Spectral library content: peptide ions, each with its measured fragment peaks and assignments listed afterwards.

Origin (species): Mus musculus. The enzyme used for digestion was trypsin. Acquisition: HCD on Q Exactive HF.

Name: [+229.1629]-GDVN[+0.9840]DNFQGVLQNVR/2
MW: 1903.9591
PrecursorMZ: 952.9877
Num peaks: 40
105.88 136
105.94 119
175.12 241 y1
230.17 190 whole tag
287.19 77 b1
288.20 57
371.20 66 y3-NH3
388.23 58 y3
402.22 815 b2
473.29 88 a3
501.29 310 b3
516.29 67 y4
519.30 173
589.27 101
616.31 999 b4
629.37 112 y5
731.34 484 b5
785.46 134 y7
845.38 115 b6
913.52 92 y8
943.98 154 parent-H2O^2
944.48 320 parent-NH3^2
992.45 114 b7
1060.59 89 y9
1120.51 136 b8
1174.63 578 y10
1177.53 132 b9
1248.61 54 a10
1272.64 59 y11-NH3
1276.60 152 b10
1289.66 849 y11
1386.68 68 y12-H2O
1387.67 77 y12-NH3
1389.68 108 b11
1404.69 348 y12
1503.76 239 y13
1730.83 66
1731.84 79
1746.85 107
1747.84 228
Certainty: 99%

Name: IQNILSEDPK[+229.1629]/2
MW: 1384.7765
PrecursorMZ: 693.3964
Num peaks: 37
118.33 10
136.08 11
175.12 11
200.14 75 int. NI-CO
208.10 15
225.12 42 b2-NH3
228.13 56 int. NI
230.17 54 whole tag
242.15 207 b2
243.11 61 int. QN
271.10 10
311.17 21
328.20 15 a3
338.18 16 b3-H2O
339.17 55 b3-NH3
341.22 37 int. NIL
356.19 296 b3
376.28 51 y1
384.19 11
424.26 36
441.28 52 a4
451.27 11 b4-H2O
452.25 14 b4-NH3
469.28 73 b4
472.33 32
473.33 999 y2
537.34 11
570.35 12 y3-H2O
588.36 78 y3
699.39 12 y4-H2O
717.40 50 y4
786.42 12 y5-H2O
804.43 214 y5
899.51 13 y6-H2O
917.51 191 y6
1030.60 32 y7
1144.64 54 y8
Certainty: 99%